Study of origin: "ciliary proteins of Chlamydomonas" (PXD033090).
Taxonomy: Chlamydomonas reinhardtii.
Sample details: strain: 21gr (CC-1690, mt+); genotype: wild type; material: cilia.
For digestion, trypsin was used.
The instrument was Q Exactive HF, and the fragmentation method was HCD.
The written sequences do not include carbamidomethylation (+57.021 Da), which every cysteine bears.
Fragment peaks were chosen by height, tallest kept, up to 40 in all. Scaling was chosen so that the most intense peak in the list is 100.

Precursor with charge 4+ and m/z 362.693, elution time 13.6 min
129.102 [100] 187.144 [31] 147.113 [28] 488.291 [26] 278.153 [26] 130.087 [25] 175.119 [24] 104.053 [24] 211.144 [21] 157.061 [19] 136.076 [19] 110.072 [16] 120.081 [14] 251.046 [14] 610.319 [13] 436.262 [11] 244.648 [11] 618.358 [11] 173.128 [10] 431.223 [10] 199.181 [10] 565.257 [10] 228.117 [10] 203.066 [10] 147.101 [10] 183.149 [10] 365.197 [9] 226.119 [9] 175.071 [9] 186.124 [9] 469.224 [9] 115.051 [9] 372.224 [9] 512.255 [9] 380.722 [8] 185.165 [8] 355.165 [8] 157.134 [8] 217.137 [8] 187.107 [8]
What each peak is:
- y1 +K, 147.113
- y2 +M, 278.153
- y4 +PL, 488.291
- y4++, 244.648
- y7++ +SGK, 380.722
- b2 +SD, 203.066
- y1-H2O, 129.102
- y1-NH3, 130.087
- a2, 175.071
- immonium M, 104.053
Peptide matches:
1) SDDKELSGKPLMK (prob. 0.90)
Modified residues: none | Theoretical neutral mass: 1446.7388 Da | Matched intensity: 42% | Backbone bonds with an ion: 5 of 12 | Source protein: Elongation factor Tu, chloroplastic (CHLRE_12g516200v5, A8JHX9) | Location: 309-321 | Taxon: Chlamydomonas reinhardtii